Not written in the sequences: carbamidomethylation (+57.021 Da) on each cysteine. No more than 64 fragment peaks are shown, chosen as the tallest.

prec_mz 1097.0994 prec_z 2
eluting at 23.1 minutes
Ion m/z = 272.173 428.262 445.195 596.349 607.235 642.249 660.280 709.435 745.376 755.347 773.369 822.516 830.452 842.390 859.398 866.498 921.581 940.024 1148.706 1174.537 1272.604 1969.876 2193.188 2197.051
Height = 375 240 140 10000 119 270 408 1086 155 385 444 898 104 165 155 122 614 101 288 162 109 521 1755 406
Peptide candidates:
1. DSIENTLSNAQVVLIPAGVPR: 0.99
Elemental formula: C95H161N27O32
Share of listed intensity explained: 90%
Cleavages seen: 10 of 20
Measured neutral mass: 2192.184 Da
Order not shown by the fragments: D1-E4, N5-T6, S8-A10, Q11-V12, P16-A17, G18-V19, P20-R21
Marked peaks: y2 = 272.173 | y4 = 428.262 | b4 = 445.195 | y6 = 596.349 | b6 = 660.280 | y7 = 709.435 | a7 = 745.376 | b7-H2O = 755.347 | b7 = 773.369 | y8 = 822.516 | b8-H2O = 842.390 | y17-NH3(2+) = 866.498 | y9 = 921.581 | y11 = 1148.706 | b12 = 1272.604 | precursor = 2193.188

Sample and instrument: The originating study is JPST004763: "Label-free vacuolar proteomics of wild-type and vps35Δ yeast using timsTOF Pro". Organism: Saccharomyces cerevisiae. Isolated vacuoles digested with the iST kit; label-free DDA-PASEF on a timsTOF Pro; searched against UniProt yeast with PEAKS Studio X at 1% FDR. Conditions of this sample: strain: BY4741; material: isolated vacuoles; genotype: vps35 deletion; time: stationary phase. Digestion: trypsin. Analysis was carried out on timsTOF Pro.